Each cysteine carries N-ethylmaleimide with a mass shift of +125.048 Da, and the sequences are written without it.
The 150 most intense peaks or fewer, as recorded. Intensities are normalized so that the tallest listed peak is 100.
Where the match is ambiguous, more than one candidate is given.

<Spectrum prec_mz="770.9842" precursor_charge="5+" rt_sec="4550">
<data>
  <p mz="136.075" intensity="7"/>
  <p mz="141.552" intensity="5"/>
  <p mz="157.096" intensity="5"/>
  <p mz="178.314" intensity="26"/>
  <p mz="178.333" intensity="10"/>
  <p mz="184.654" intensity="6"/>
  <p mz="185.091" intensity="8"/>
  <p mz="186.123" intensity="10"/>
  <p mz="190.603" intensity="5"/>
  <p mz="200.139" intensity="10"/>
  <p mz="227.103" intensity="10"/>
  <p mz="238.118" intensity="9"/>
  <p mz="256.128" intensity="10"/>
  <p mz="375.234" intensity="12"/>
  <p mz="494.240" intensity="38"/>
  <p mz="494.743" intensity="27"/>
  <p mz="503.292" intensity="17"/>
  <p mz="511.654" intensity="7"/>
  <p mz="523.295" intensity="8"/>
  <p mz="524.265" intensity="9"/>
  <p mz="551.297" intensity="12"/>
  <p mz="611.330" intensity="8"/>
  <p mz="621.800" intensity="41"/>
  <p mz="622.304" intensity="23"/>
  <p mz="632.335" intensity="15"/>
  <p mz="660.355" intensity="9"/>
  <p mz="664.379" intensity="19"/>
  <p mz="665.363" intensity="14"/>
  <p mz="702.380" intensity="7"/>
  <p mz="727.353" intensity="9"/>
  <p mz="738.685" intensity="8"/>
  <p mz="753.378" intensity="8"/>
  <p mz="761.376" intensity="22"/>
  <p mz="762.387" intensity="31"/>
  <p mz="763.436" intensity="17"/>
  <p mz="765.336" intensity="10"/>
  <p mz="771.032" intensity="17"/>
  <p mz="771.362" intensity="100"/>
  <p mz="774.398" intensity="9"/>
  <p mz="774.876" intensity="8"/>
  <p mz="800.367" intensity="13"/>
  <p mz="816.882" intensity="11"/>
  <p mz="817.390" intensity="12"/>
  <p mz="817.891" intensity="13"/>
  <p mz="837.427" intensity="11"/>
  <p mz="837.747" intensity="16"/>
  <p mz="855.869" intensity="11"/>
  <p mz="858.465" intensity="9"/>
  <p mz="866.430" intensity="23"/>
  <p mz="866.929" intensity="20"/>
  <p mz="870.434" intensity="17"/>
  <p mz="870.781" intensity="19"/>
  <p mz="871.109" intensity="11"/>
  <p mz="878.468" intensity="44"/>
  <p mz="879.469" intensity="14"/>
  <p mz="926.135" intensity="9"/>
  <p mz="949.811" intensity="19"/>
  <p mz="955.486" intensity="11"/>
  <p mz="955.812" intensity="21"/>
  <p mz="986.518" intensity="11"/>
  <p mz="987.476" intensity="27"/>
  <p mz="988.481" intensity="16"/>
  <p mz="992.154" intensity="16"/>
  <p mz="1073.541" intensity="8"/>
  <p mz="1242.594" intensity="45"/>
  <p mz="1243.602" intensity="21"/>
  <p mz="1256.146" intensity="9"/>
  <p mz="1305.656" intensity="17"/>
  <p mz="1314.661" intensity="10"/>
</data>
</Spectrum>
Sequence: NVSHLLVDPSCSGSGIPSRLDHLVPSAPEEEQLSR (prob. 90%)
Modified residues: only the fixed ones
Chemical formula: C164H264N48O57S
Calculated mass: 3849.8956 Da
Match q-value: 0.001
Residues whose order the peaks leave open: N1-L5, P9-L23, P25-A27, P28-E29, L33-R35
Ions assigned:
157.096 int PS-CO
185.091 int PS
186.123 a2
227.103 int PE
238.118 int PSA-H2O
256.128 int PSA
375.234 y3
494.240 y8++
494.743 y8++ isotope
503.292 y4
523.295 a5
551.297 b5
621.800 y11++
622.304 y11++ isotope
632.335 y5
664.379 b6
761.376 y6
763.436 b7
837.427 b23+++
870.434 b24+++
878.468 b8
879.469 b8 isotope
955.486 b27+++
987.476 y8
988.481 y8 isotope
1242.594 y11
1243.602 y11 isotope

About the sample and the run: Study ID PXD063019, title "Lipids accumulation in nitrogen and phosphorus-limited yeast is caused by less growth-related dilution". The study's record names Yarrowia lipolytica and Rhodotorula toruloides. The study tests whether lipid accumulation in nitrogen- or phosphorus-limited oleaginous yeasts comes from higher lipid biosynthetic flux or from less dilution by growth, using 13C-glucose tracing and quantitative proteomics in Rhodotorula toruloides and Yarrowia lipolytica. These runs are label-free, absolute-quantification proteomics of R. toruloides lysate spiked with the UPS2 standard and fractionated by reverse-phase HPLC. Protease used: trypsin. Precursor fragmentation: HCD.